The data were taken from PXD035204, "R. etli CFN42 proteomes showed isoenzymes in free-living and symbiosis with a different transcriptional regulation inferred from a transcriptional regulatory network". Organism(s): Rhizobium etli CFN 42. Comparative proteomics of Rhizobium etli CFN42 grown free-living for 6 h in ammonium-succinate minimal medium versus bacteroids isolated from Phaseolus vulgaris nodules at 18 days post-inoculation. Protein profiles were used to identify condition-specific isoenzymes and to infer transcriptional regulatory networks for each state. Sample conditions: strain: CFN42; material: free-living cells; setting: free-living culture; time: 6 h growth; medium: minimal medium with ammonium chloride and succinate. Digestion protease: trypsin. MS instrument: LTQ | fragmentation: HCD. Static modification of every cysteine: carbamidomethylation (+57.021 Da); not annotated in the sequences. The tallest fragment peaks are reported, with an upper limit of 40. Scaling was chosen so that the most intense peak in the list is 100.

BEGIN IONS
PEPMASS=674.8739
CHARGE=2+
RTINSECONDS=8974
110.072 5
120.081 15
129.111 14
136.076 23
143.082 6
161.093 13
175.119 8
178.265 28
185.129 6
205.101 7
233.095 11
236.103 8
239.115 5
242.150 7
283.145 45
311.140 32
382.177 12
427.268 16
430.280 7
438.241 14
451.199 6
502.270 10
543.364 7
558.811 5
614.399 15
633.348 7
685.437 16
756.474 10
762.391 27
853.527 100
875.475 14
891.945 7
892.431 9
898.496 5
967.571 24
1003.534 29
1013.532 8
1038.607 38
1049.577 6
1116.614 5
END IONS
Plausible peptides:
#1 YFANPAAAIAALR [near certain]
Calculated monoisotopic mass: 1347.7299 Da
Matched intensity: 60%
Cleavages seen: 9 of 12
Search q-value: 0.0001
Stretches of unproven order: Y1-F2, A10-L12
Matched peaks:
  853.527 y9
  283.145 a2
  1038.607 y11
  311.140 b2
  967.571 y10
  136.076 imm Y
  685.437 y7
  427.268 y9++
  614.399 y6
  120.081 imm F
  382.177 b3
  756.474 y8
  175.119 y1
  543.364 y5
  430.280 y4
  143.082 int(AA)
  185.129 int(AI)